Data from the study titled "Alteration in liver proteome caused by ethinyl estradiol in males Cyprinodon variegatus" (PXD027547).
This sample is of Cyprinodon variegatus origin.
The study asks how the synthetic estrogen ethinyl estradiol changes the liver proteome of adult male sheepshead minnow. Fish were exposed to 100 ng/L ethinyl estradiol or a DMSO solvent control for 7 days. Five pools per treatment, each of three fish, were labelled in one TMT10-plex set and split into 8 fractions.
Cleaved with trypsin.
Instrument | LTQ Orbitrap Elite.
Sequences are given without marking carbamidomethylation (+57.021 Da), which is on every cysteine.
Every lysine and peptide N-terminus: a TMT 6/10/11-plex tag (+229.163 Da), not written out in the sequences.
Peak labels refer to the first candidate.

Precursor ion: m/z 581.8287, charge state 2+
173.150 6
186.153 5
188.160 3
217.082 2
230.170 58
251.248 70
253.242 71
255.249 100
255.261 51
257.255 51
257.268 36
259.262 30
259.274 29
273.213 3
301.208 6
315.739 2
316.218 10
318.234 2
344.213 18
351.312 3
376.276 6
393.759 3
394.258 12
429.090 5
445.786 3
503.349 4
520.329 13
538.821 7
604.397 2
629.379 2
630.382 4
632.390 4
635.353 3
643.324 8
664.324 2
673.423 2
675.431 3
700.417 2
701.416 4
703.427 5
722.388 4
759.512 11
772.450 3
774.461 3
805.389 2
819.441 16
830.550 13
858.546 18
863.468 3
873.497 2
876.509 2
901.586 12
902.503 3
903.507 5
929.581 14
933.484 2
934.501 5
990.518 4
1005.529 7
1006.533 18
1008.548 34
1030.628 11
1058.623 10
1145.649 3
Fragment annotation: 230.170 [cleaved tag], 344.213 [b1], 819.441 [y6], 520.329 [y3], 316.218 [a1], 643.324 [b4], 376.276 [y1], 722.388 [y5], 635.353 [y4]
Peptide matches:
  NPSDGSK [90%]
Modifications: only the fixed ones; Elemental formula: C43[13C]8H85N11[15N]2O17; Calculated monoisotopic mass: 1161.6395 Da; Precursor mass error: +2.8 ppm; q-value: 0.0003; Precursor neutral mass: 1161.643 Da